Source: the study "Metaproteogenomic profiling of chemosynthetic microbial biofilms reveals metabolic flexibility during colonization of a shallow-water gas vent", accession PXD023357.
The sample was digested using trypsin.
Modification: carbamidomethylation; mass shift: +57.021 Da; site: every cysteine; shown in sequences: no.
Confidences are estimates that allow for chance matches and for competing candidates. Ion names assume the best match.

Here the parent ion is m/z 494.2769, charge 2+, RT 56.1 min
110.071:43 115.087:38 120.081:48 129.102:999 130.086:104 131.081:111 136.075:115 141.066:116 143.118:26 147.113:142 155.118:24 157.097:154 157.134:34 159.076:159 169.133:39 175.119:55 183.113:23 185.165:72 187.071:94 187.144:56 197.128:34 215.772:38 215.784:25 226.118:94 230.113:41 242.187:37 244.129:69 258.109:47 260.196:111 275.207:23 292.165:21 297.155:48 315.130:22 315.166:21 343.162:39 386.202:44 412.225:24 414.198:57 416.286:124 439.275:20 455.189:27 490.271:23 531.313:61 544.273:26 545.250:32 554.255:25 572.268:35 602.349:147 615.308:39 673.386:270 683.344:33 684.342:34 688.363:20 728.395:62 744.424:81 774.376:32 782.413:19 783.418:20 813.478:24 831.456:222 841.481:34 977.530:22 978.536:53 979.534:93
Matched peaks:
m/z 147.113: y(1)
m/z 260.196: y(2)
m/z 416.286: y(4)
m/z 531.313: y(5)
m/z 602.349: y(6)
m/z 673.386: y(7)
m/z 744.424: y(8)
m/z 831.456: y(9)
m/z 157.097: b(2)
m/z 244.129: b(3)
m/z 315.166: b(4)
m/z 386.202: b(5)
m/z 572.268: b(7)
m/z 130.086: y(1)-17
m/z 242.187: y(2)-18
m/z 226.118: b(3)-18
m/z 297.155: b(4)-18
m/z 554.255: b(7)-18
m/z 129.102: a(2)
m/z 544.273: a(7)
m/z 131.081: internal SA-28
m/z 141.066: internal SA-18
m/z 159.076: internal SA
m/z 187.071: internal AD
m/z 230.113: internal SAA
m/z 258.109: internal AAD
m/z 315.130: internal AADG
m/z 343.162: internal ADGV
Suggested sequence: GVSAAADGVIK
Chance of being right: 0.99
Elemental formula: C42H74N12O15 | Theoretical neutral mass: 986.5397 Da | Precursor error: -0.4 ppm | Share of listed intensity explained: 71% | Neutral mass: 986.539 Da